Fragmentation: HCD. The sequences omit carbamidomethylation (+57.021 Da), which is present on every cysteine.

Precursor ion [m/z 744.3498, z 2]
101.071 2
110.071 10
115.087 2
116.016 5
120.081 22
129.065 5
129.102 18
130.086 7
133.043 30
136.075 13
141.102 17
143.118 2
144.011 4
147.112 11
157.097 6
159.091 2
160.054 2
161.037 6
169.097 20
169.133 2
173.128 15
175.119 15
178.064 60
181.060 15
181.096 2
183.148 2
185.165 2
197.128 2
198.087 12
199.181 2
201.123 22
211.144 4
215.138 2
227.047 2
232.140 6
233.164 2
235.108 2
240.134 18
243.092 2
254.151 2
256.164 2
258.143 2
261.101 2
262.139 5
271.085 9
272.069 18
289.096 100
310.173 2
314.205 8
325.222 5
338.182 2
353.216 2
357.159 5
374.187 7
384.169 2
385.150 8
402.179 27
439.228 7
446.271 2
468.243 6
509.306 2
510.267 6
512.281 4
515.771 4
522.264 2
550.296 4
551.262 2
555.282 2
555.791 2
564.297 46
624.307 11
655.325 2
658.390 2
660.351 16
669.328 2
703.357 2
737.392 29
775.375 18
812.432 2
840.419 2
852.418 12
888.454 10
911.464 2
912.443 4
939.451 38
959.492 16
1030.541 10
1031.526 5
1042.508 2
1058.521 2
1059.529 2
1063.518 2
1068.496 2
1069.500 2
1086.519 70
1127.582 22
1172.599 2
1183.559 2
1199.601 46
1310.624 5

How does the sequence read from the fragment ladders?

The precursor ion at m/z 744.3498 carries charge 2+, so its neutral mass is 1486.685 Da.

y ladder, starting at 19.018 for water plus a proton, read from the C-terminus:
y1 175.119: +156.101 = R
y2 338.182: +163.063 = Y
y3 439.228: +101.046 = T
y4 510.267: +71.039 = A
y5 624.307: +114.040 = N
y6 737.392: +113.085 = L/I
y7 852.418: +115.026 = D
y8 939.451: +87.033 = S
y9 1086.519: +147.068 = F
y10 1199.601: +113.082 = L/I
Step from the final y ion to the whole peptide (MH+): 288.09 = a gap consistent with C(+57.02) + Q

We read the b series from the N-terminus, starting from a proton (1.007):
b2 289.096: +288.089 = a gap consistent with C(+57.02) + Q
b3 402.179: +113.083 = L/I

What the steps support is [gap 288.089]LFSDLNATYR; they leave the rest open. Each L may be isoleucine.

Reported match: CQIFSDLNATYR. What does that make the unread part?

C(cam)Q weighs 288.089, for the gap of 288.089.
The peptide's calculated mass is 1486.687 Da.

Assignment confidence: 99%
Peak assignments:
101.071 imm. Q
120.081 imm. F
133.043 a1
136.075 imm. Y
175.119 y1
235.108 internal FS
261.101 a2
271.085 b2-H2O
272.069 b2-NH3
289.096 b2
338.182 y2
374.187 a3
384.169 b3-H2O
385.150 b3-NH3
402.179 b3
439.228 y3
510.267 y4
624.307 y5
655.325 y11-H2O++
737.392 y6
852.418 y7
939.451 y8
1069.500 y9-NH3
1086.519 y9
1199.601 y10
1310.624 y11-NH3